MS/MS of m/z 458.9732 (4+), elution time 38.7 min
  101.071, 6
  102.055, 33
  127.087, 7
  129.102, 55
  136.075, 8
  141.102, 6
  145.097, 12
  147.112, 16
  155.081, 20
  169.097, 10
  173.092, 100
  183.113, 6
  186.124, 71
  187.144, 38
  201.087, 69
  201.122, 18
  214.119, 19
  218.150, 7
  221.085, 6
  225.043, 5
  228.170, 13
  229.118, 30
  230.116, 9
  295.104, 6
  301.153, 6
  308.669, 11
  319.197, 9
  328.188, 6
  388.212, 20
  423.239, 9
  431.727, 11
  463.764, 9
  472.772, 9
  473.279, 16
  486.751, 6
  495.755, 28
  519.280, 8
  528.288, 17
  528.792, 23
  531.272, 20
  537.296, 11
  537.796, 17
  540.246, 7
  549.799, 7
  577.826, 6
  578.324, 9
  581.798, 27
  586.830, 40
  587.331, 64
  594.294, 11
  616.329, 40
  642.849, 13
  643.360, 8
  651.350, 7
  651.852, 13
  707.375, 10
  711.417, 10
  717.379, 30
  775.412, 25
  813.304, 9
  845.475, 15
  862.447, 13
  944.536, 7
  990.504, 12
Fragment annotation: 147.112 -> y1+ +K, 594.294 -> y5+, 707.375 -> y6+ +L, 540.246 -> y14+++, 129.102 -> y1-H2O+, 187.144 -> a2+, 101.071 -> immonium Q, 102.055 -> immonium E
Proposed sequence: TIDSHQDTEVLM[Oxidation]DGKK
P(correct): 90%
Other contenders: nothing close
Modified residues: oxidation on M12 | Chemical formula: C75H125N21O30S | Precursor error: +0.8 ppm | Matched intensity: 15% | Cleavages seen: 4 of 15 | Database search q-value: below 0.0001 | Protein match: Aminotransferase class I/II-fold pyridoxal phosphate-dependent enzyme (DW712_12565, A0A139KR80) | Position in protein: 28-43 | Protein's organism: Bacteroides intestinalis | Precursor neutral mass: 1831.864 Da
Looks chimeric with: AEVEVKTPAETAK (3+, m/z 458.25): 201.087 -> b2+, 218.150 -> y2+, 319.197 -> y3+, 519.280 -> y5+, 616.329 -> y6+, 717.379 -> y7+, 845.475 -> y8+, 944.536 -> y9+

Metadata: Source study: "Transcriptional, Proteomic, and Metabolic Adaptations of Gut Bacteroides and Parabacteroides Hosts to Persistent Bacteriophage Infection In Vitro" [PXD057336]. For digestion, trypsin was used. Acquired on Orbitrap Exploris 480 with HCD.